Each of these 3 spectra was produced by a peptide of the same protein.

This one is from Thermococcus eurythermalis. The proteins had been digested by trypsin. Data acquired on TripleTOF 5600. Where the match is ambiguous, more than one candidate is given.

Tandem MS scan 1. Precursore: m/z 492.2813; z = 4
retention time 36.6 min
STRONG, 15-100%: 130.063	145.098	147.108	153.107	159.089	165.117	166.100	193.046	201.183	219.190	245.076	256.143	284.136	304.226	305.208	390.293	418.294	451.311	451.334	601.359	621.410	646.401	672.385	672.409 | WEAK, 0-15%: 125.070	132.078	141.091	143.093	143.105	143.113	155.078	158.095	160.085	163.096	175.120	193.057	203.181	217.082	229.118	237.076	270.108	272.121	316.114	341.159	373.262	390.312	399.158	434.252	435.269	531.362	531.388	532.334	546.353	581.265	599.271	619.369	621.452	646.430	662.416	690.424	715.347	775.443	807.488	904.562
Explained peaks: 418.29 = b1, 451.31 = y1, 159.09 = imm. W, 305.21 = tag ion, 646.40 = b3, 621.41 = y3, 390.29 = a1, 775.44 = b4, 904.56 = y5, 341.16 = internal PWG, 531.39 = b2, 807.49 = y4
Shortlist: {"(itraq8)-IIDEATDPWGIK(itraq8)": "99%"}

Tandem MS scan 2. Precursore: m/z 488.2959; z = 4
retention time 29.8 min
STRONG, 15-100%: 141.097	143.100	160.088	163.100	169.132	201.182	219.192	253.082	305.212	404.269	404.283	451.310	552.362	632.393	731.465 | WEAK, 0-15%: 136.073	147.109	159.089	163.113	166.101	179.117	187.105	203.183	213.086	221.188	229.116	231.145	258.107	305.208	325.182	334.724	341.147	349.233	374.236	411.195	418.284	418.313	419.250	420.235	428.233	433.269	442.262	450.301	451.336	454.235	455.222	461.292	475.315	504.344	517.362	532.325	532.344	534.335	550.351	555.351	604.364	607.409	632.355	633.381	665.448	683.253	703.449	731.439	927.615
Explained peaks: 632.39 = b3, 552.36 = y2, 404.28 = b1, 451.31 = y1, 731.47 = b4, 305.21 = tag ion, 517.36 = b2, 665.45 = y3
Shortlist: {"(itraq8)-VLDVPVQETITK(itraq8)": "99%"}

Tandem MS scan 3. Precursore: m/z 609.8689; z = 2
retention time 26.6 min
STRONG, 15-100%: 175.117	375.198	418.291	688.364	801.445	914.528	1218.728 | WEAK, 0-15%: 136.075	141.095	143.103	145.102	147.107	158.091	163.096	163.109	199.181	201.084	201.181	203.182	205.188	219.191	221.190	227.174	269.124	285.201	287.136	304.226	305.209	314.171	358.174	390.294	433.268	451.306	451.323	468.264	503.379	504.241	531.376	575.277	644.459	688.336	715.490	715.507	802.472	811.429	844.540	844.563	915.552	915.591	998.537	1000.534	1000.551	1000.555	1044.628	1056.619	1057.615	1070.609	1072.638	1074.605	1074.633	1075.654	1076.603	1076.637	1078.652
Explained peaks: 1218.73 = precursor, 801.45 = y7, 418.29 = b1, 175.12 = y1, 688.36 = y6, 375.20 = y3, 531.38 = b2, 575.28 = y5, 305.21 = tag ion, 644.46 = b3, 844.54 = b5, 390.29 = a1, 504.24 = y4, 358.17 = y3-NH3, 158.09 = y1-NH3, 715.51 = b4, 915.59 = b6, 287.14 = y2-NH3, 314.17 = internal LAE, 503.38 = a2, 1044.63 = b7
Shortlist: {"(itraq8)-ILLAEAER": "99%"}

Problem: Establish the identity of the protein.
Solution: Prokaryotic stomatin (TEU_10960, A0A097QWE9).

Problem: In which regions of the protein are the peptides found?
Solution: VLDVPVQETITK (67-78), IIDEATDPWGIK (144-155), ILLAEAER (188-195).

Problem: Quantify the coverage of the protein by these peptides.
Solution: Coverage: 32 of 269 residues, 12%.